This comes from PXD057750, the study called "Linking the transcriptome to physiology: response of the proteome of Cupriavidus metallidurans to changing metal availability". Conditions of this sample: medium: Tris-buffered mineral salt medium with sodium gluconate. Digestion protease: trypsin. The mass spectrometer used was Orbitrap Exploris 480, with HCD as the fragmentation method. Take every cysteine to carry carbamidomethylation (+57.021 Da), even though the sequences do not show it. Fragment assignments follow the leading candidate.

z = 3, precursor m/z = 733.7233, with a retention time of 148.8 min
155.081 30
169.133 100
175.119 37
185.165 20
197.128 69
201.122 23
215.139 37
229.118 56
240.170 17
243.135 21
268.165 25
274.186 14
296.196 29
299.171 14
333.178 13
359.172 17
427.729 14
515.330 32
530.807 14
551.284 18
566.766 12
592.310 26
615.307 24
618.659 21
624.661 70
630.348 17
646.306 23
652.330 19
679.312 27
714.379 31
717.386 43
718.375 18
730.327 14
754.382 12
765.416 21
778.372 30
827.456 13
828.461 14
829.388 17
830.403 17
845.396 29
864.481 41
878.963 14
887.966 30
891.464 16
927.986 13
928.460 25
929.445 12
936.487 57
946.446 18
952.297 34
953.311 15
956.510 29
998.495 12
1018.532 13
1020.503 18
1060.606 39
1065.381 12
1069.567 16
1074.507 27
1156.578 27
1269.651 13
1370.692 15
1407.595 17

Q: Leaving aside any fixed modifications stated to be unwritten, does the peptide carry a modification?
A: No, there is none to report.

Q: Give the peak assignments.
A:
175.119,y1
515.330,y5
630.348,y6
717.386,y7
427.729,y8^2+
998.495,y10
1156.578,y12
1269.651,y13
1370.692,y14
754.382,y15^2+
887.966,y18^2+
936.487,y19^2+
624.661,y19^3+
229.118,b2
878.963,y18-H2O^2+
927.986,y19-NH3^2+
201.122,a2
268.165,internal PGL

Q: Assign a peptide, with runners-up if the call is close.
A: IDVPPGLHTISAGSHSDGVIAR
How sure: high
Other possibilities: none in contention